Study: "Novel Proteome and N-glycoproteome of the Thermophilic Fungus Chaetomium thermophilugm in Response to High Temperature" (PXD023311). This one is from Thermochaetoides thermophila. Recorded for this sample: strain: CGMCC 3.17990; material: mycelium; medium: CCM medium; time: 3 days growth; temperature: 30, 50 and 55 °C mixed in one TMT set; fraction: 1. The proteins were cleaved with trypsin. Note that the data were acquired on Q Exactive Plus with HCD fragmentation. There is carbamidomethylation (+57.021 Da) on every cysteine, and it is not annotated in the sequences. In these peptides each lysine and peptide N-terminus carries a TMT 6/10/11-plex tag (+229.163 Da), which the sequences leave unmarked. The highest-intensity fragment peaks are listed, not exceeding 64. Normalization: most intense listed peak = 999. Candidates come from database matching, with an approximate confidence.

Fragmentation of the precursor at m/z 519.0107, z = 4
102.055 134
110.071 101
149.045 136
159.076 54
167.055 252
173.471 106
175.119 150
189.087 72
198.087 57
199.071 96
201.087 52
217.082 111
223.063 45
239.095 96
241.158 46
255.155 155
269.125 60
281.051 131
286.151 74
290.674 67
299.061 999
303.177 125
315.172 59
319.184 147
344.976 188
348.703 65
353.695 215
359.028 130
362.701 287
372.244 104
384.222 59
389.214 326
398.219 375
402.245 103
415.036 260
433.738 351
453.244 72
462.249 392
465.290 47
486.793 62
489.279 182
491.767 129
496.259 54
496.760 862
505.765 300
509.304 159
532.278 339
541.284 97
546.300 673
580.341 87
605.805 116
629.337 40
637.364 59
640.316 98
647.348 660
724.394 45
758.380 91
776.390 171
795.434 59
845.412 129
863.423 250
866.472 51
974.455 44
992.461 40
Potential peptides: {"AAHAGSAAGSAESETGSVQR": 0.99}
Modified residues: only the fixed ones; Chemical formula: C80[13C]4H138N27[15N]O33; Theoretical neutral mass: 2072.0086 Da; Error: +2.5 ppm; Intensity explained: 74%; Backbone bonds with an ion: 18 of 19; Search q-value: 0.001; Species: Chaetomium thermophilum; Neutral mass: 2072.014 Da
Explained peaks: 102.055 (Imm-E); 110.071 (Imm-H); 159.076 (SA internal); 175.119 (y(1)); 189.087 (ES-CO internal); 199.071 (ES-H2O internal); 201.087 (AE internal); 217.082 (ES internal); 255.155 (b(3)^2); 286.151 (y(2)-NH3); 290.674 (b(4)^2); 303.177 (y(2)); 315.172 (y(6)-H2O^2); 319.184 (b(5)^2); 353.695 (b(6)-H2O^2); 362.701 (b(6)^2); 372.244 (b(2)); 389.214 (b(7)-H2O^2); 398.219 (b(7)^2); 402.245 (y(3)); 433.738 (b(8)^2); 453.244 (b(9)-H2O^2); 462.249 (b(9)^2); 489.279 (y(4)); 496.760 (b(10)-H2O^2); 505.765 (b(10)^2); 509.304 (b(3)); 532.278 (b(11)-H2O^2); 541.284 (b(11)^2); 546.300 (y(5)); 580.341 (b(4)); 605.805 (b(12)^2); 629.337 (y(6)-H2O); 637.364 (b(5)); 640.316 (b(13)-H2O^2); 647.348 (y(6)); 724.394 (b(6)); 758.380 (y(7)-H2O); 776.390 (y(7)); 795.434 (b(7)); 845.412 (y(8)-H2O); 863.423 (y(8)); 866.472 (b(8)); 974.455 (y(9)-H2O); 992.461 (y(9))